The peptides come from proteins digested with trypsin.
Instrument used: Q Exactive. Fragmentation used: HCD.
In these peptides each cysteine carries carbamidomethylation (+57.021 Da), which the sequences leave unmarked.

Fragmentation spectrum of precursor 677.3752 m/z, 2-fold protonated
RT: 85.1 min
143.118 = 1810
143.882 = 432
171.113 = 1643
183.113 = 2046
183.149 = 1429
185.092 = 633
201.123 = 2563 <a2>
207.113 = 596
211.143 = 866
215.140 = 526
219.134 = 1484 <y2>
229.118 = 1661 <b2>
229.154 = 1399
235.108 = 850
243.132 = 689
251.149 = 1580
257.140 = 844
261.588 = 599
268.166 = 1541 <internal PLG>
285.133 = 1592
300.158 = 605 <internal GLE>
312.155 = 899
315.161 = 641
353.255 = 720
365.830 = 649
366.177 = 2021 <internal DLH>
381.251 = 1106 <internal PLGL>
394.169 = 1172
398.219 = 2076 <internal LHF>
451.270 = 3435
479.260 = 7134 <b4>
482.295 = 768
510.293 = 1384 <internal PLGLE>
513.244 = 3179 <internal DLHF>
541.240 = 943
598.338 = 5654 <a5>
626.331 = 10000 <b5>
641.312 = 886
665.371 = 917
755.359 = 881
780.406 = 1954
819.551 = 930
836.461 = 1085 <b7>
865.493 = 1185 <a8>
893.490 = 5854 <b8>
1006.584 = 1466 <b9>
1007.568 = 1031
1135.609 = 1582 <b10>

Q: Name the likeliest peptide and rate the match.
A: IDLHFPLGLEVT (confidence 99%)